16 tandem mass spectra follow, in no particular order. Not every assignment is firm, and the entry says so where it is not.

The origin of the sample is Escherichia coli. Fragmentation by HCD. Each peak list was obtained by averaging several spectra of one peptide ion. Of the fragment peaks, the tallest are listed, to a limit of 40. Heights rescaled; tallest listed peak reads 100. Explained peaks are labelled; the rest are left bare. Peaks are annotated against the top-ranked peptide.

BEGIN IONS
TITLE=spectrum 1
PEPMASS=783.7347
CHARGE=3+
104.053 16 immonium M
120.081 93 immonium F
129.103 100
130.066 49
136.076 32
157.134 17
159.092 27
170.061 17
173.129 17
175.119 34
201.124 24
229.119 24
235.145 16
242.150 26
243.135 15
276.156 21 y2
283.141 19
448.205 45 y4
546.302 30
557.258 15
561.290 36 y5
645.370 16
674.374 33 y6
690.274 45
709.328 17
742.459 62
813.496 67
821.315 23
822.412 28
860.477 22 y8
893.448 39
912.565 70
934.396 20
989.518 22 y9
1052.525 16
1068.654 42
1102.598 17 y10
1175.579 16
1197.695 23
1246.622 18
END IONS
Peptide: Q(-17.03)TTFN(+0.98)DMIKIALESVLLGDKE [probable, 90%]
Formula: C104H169N23O36S | Calculated mass: 2348.1821 Da | Protein's organism: Escherichia coli

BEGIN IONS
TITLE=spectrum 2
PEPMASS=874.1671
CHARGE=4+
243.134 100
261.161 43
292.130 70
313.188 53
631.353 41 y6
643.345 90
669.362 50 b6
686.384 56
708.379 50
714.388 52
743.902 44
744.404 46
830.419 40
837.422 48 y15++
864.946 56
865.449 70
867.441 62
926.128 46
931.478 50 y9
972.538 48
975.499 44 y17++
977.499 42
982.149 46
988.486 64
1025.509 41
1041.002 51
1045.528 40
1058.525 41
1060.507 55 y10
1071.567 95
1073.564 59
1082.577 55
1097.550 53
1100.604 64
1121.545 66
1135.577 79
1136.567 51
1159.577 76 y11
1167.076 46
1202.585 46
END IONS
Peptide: QEQLAVTNNDENSTYLIQSWVENADGVKDGR [uncertain, 60%]

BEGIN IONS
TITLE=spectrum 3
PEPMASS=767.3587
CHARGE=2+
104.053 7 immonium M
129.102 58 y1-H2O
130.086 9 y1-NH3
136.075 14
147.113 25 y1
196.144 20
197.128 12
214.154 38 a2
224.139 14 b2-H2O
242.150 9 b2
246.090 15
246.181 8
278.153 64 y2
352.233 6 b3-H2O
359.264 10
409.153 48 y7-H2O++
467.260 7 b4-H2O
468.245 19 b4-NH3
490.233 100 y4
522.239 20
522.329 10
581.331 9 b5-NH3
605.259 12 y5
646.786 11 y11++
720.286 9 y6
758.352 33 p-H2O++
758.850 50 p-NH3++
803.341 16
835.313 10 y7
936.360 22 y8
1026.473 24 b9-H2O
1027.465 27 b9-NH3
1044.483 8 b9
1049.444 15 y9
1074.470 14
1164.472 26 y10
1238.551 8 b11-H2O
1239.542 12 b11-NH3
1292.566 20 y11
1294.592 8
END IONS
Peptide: QIKDLTDDDPDMK [secure, 99%]
Formula: C63H104N16O26S | Calculated mass: 1532.7028 Da

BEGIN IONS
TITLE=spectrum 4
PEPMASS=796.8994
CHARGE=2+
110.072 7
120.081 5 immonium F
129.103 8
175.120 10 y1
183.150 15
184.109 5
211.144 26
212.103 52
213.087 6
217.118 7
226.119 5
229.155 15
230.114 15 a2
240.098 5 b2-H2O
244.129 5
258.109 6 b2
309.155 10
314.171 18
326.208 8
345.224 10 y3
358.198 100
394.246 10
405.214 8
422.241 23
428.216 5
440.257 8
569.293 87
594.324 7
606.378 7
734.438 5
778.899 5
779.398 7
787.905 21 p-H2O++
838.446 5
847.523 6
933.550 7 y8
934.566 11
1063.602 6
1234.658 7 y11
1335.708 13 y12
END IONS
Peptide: QETGN(+0.98)ESLQFIAVR [probable, 90%]
Formula: C68H109N19O25 | Calculated mass: 1591.7842 Da

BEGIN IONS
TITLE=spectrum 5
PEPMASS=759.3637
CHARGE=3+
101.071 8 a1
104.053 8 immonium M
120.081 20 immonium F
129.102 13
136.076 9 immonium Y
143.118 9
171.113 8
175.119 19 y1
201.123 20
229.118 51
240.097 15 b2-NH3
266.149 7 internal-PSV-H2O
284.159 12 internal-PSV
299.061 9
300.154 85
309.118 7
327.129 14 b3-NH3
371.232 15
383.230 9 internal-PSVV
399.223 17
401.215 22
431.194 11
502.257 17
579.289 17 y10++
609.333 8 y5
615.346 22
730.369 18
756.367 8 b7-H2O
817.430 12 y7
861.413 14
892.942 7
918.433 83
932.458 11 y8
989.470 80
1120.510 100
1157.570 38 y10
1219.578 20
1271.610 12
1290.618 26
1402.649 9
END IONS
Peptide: QQSFPSVVMN(+0.98)PQDAHSAYIR [probable, 85%]
Formula: C99H150N28O32S | Calculated mass: 2275.0692 Da | Protein's organism: Escherichia coli

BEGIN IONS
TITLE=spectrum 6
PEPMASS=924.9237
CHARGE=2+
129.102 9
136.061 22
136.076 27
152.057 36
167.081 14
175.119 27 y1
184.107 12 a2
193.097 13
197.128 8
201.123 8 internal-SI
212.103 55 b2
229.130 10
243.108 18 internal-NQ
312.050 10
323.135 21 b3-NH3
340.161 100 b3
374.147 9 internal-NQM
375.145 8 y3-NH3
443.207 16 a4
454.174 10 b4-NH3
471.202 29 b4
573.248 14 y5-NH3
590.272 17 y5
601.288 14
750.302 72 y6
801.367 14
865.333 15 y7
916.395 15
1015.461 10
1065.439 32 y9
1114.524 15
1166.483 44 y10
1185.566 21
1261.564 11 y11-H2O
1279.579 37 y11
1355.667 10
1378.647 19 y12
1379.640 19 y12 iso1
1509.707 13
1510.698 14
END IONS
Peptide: PNQMVLTSIDC(+57.02)PTC(+57.02)GR [secure, 99%]
Formula: C74H125N23O26S3 | Calculated mass: 1847.8328 Da | Protein's organism: Escherichia coli

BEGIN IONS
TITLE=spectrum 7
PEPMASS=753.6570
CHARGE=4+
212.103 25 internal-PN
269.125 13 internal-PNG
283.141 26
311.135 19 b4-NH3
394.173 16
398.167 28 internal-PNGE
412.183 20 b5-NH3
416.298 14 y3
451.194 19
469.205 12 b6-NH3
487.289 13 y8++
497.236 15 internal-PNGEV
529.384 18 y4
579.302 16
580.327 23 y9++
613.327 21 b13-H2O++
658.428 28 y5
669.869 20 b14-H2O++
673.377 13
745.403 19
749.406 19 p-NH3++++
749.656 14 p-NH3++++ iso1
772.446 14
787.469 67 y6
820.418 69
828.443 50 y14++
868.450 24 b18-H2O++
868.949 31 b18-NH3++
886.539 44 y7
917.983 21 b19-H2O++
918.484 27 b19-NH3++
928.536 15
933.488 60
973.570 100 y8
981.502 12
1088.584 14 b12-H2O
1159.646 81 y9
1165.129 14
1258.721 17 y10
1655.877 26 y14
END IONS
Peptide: QAGATGVVTALHHIPNGEVWSVEEILKR [probable, 90%]
Formula: C134H215N39O40 | Calculated mass: 3010.5989 Da | Protein's organism: Escherichia coli

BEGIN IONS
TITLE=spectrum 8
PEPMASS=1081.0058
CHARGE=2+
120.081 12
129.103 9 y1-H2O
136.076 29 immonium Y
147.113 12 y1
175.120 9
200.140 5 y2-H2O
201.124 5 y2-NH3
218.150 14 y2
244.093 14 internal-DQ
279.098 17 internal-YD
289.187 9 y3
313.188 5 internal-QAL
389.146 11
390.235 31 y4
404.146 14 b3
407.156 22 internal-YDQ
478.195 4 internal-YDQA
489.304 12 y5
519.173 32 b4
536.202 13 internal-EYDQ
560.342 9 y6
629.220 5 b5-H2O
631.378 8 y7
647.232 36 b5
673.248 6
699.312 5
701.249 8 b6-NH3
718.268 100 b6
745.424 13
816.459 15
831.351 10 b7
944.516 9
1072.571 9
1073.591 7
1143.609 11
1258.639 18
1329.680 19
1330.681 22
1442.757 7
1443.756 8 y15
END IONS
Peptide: Q(-17.03)EYDQALADAQQAN(+0.98)AAVTAAK [uncertain, 50%]; else Q(-17.03)EYDQALADAQ(+0.98)QANAAVTAAK [outside chance, 35%]; else Q(-17.03)EYDQ(+0.98)ALADAQQANAAVTAAK [outside chance, 10%]
Protein's organism: Escherichia coli

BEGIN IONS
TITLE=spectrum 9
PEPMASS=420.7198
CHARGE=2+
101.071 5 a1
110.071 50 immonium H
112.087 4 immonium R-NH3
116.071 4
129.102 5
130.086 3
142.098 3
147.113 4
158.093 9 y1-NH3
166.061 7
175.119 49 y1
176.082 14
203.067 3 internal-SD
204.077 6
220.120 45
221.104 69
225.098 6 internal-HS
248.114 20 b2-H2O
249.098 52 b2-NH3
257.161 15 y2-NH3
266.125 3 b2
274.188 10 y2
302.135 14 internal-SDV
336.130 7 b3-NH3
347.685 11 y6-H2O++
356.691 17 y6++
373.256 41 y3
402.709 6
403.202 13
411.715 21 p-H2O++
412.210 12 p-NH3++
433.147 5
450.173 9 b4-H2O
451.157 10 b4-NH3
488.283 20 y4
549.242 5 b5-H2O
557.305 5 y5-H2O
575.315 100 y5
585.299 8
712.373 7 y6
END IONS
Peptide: QHSDVVR [secure, 99%]
Formula: C34H57N13O12 | Calculated mass: 839.4250 Da | Protein's organism: Escherichia coli

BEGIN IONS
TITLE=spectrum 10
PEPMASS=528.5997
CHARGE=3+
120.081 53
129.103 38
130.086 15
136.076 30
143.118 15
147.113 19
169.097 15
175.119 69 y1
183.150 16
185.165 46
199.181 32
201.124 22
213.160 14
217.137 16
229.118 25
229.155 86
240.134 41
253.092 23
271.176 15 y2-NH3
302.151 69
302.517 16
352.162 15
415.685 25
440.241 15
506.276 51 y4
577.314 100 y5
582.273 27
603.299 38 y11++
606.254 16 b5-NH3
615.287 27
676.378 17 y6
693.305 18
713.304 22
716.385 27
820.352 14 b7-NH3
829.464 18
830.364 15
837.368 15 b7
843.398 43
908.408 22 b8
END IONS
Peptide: QLHDEVN(+0.98)AVASMLR [probable, 90%]
Formula: C66H110N20O23S | Calculated mass: 1582.7773 Da | Protein's organism: Escherichia coli

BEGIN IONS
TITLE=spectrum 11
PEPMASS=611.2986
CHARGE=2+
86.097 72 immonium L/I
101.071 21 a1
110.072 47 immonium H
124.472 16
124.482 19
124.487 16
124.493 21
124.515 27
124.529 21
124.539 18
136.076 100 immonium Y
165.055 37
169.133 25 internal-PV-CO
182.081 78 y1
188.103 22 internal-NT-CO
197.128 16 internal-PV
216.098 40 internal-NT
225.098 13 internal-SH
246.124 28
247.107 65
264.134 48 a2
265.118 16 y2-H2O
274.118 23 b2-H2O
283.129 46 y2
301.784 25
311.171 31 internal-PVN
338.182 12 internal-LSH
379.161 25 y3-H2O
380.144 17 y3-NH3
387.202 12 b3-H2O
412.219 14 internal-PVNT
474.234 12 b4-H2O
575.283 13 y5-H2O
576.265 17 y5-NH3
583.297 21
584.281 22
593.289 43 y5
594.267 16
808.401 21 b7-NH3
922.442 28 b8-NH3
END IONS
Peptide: QYLSHPVNTY [probable, 90%]
Formula: C56H80N14O17 | Calculated mass: 1220.5826 Da | Protein's organism: Escherichia coli

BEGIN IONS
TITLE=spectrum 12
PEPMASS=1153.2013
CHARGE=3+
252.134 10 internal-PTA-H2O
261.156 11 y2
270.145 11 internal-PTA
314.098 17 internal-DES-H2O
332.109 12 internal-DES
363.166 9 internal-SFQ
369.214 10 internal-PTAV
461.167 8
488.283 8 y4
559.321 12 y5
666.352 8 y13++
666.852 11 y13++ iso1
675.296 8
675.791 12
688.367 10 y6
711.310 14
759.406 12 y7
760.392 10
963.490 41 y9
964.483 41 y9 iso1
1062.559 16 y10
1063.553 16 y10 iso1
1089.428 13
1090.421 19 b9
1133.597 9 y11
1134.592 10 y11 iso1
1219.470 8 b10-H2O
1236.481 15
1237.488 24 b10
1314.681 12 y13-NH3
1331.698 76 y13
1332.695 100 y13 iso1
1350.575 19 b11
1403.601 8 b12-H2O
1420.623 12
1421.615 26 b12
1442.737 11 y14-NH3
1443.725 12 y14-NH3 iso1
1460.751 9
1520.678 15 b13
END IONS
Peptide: PVN(+0.98)SWTC(+57.02)EDFLAVDESFQPTAVGFAEALNNK [probable, 90%]
Formula: C154H225N37O52S | Calculated mass: 3456.5820 Da | Protein's organism: Escherichia coli

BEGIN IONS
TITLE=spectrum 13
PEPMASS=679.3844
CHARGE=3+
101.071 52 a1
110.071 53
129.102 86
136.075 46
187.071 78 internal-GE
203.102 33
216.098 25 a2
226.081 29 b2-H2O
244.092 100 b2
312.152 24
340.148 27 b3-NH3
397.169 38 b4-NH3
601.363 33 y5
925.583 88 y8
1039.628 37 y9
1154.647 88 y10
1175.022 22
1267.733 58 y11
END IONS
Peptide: QDIGEILIDNPKVLELAR [probable, 90%]
Formula: C90H154N24O29 | Calculated mass: 2035.1314 Da | Protein's organism: Escherichia coli

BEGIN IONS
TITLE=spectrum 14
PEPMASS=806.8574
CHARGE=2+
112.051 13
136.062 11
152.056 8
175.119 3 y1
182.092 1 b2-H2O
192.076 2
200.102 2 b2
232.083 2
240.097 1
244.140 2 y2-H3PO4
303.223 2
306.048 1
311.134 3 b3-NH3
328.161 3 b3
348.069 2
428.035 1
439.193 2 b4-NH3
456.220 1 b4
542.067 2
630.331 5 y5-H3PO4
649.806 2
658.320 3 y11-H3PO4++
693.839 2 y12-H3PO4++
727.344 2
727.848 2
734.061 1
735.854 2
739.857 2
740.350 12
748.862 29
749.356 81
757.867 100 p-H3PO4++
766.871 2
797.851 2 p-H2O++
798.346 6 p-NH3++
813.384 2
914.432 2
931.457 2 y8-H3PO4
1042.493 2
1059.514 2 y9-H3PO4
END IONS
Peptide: QAQQQTAETRES(+79.97)R [probable, 85%]; else QAQQQTAET(+79.97)RESR [outside chance, 10%]
Formula: C59H102N23O28P | Calculated mass: 1611.7002 Da | Protein's organism: Escherichia coli

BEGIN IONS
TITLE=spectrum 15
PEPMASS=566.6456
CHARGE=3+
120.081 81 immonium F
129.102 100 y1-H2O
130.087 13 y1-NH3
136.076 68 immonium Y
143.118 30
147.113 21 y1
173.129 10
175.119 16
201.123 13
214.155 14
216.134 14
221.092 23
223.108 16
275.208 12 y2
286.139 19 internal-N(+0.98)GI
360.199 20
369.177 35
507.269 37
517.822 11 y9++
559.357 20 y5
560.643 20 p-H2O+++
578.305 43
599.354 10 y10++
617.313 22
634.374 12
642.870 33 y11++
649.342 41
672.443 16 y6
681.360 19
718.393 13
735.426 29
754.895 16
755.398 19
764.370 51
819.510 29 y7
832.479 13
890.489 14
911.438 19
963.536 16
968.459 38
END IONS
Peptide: QN(+0.98)GISYSKFINGLKK [secure, 99%]
Formula: C77H124N20O23 | Calculated mass: 1696.9148 Da | Protein's organism: Escherichia coli

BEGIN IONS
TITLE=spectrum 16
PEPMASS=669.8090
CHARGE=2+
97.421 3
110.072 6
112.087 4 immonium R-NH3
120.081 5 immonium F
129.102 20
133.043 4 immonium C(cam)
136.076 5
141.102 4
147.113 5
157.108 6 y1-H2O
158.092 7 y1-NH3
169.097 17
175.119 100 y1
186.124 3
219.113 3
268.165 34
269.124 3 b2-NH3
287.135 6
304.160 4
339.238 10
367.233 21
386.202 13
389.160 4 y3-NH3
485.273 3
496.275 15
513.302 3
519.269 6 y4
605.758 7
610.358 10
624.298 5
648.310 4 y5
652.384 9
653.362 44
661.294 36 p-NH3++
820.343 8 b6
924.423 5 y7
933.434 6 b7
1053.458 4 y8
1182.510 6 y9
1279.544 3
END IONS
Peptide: REEFEEIC(+57.02)AR [secure, 99%]
Formula: C55H87N17O20S | Calculated mass: 1337.6034 Da | Protein's organism: Escherichia coli